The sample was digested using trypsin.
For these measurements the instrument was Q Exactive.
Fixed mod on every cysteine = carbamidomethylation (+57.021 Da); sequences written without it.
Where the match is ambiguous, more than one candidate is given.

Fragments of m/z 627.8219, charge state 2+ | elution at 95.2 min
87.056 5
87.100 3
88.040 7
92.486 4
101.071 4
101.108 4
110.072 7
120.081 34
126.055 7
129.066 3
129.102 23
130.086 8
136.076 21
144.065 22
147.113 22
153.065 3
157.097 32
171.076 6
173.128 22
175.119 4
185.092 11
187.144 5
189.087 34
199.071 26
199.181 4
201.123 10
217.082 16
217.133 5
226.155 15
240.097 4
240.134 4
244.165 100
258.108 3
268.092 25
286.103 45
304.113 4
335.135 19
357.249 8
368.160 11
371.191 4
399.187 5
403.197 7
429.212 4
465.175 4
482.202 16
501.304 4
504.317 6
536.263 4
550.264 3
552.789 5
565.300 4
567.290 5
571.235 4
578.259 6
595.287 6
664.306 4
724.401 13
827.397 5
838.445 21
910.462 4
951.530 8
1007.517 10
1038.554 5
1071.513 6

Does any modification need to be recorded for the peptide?
No, none.

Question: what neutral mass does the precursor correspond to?
M = (m/z − 1.00728) × 2 = 1253.629 Da.

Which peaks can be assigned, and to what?
87.056 → imm N
88.040 → a1
101.108 → imm K
120.081 → imm F
129.102 → y1-H2O
130.086 → y1-NH3
136.076 → imm Y
147.113 → y1
173.128 → int. SL-CO
189.087 → a2
199.071 → b2-H2O
201.123 → int. SL
217.082 → b2
226.155 → y2-H2O
244.165 → y2
286.103 → b3-H2O
304.113 → b3
335.135 → int. NGY
357.249 → y3
368.160 → int. GYF
399.187 → b4-H2O
482.202 → int. NGYF
504.317 → y4
571.235 → b6-NH3
724.401 → y6
838.445 → y7
951.530 → y8
1038.554 → y9

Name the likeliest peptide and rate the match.
DTSLNGYFIPK
Match probability: 99%
Competing matches: none